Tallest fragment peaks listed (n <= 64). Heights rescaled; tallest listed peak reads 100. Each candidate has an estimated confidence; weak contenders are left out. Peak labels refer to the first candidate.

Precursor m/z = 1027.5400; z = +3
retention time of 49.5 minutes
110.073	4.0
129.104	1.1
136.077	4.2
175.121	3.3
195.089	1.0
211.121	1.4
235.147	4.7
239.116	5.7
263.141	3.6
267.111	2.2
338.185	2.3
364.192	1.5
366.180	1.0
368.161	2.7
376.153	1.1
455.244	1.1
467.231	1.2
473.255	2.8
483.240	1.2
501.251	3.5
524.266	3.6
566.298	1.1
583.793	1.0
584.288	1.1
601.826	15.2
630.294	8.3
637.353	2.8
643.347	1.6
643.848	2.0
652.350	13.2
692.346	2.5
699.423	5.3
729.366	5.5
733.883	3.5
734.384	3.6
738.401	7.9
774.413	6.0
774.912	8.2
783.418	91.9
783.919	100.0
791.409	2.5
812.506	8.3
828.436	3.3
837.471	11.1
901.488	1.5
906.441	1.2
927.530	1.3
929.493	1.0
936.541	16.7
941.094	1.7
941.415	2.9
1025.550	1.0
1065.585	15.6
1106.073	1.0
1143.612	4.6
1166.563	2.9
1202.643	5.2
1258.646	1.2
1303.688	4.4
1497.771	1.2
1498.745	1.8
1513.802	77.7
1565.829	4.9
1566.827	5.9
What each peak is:
* 175.121 = y1 +R
* 338.185 = y2 +Y
* 524.266 = y3 +W
* 637.353 = y4 +L
* 738.401 = y5 +T
* 837.471 = y6 +V
* 936.541 = y7 +V
* 1065.585 = y8 +E
* 1202.643 = y9 +H
* 601.826 = y9++
* 1303.688 = y10 +T
* 652.350 = y10++
* 733.883 = y11++ +Y
* 376.153 = b3 +[+42.0106]-ADF
* 643.347 = y10-H2O++
* 366.180 = HEV internal
* 368.161 = THE internal
* 467.231 = THEV internal
* 110.073 = Imm-H
* 136.077 = Imm-Y
* 643.848 = y10-H2O++ M+1
* 734.384 = y11++ M+1
Peptide: [+42.0106]-ADFGLARAFGVPLRTYTHEVVTLWYR
Estimated probability: 0.90
Modified residues: acetylation on the N-terminus; Error: -1.6 ppm; Intensity explained: 25%; Backbone bonds with an ion: 12 of 25; Protein: Cyclin-dependent kinase 3 (CDK3, Q00526); Order not shown by the fragments: A1-F3, G4-T15

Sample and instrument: This one is from Homo sapiens. How were the ions fragmented? By HCD.